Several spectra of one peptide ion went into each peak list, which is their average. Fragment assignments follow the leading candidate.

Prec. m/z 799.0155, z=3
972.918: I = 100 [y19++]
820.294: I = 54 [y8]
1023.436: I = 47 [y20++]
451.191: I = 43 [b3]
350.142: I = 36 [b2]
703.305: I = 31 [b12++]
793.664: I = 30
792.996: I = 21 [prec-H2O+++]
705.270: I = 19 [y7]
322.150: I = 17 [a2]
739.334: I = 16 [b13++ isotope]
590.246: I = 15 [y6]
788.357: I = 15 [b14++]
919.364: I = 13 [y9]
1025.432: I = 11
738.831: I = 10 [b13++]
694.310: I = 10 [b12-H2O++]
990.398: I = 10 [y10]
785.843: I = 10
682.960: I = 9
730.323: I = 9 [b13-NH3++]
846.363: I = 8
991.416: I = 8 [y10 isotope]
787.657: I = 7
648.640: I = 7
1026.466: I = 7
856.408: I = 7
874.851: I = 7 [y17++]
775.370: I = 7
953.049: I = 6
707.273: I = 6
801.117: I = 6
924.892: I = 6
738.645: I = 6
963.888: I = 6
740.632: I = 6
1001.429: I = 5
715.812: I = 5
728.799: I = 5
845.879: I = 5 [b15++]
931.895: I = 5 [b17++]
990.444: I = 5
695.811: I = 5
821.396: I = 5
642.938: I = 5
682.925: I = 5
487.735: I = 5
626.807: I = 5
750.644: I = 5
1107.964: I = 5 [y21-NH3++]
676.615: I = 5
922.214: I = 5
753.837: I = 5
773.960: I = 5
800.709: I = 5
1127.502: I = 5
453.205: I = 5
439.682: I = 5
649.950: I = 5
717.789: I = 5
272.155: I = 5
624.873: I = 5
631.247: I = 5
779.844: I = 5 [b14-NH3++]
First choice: YWTPVDDKEAAEAVDDGGEDGR
Estimated confidence: secure, 99%
Mods: none
Monoisotopic mass: 2394.0248 Da
Matched intensity: 65%

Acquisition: Sample species: Zea mays. Which fragmentation method? CID.